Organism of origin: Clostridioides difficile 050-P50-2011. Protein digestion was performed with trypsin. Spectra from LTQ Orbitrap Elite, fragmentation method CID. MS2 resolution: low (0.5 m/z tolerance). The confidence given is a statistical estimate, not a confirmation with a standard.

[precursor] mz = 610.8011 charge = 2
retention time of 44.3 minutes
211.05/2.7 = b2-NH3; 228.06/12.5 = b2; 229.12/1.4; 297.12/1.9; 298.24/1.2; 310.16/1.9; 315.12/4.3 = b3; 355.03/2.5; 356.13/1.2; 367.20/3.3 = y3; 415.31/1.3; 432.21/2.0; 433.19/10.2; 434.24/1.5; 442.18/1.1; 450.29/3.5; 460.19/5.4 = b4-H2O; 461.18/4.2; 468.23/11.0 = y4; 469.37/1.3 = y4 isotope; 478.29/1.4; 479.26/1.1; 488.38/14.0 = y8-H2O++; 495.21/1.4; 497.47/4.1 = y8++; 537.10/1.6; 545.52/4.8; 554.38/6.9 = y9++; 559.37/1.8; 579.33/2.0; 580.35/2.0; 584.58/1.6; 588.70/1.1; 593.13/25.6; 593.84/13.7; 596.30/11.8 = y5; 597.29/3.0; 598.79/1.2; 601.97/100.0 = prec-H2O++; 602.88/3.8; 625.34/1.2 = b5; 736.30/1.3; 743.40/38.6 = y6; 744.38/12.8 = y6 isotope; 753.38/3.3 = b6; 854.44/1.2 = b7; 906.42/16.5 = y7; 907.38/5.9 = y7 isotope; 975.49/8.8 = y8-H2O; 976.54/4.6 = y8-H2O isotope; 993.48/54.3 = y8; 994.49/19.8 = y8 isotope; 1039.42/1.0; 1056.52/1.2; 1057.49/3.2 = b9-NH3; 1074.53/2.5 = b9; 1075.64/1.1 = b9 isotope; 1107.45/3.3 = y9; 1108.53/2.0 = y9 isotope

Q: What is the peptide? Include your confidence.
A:
  LNSYFQTGYK, probability 99%

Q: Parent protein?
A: Magnesium-transporting ATPase, P-type 1 (mgtA_1, A0AAX3GZ15), residues 399 to 408; number of other genes with the same peptide: 2.

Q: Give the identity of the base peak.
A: What appears at m/z 601.97 is prec-H2O++, namely the whole peptide after loss of water.

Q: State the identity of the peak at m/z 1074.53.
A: The signal at m/z 1074.53 corresponds to b9, namely the first 9 residues (LNSYFQTGY), charge 1+.

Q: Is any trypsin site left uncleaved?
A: Missed sites: 0.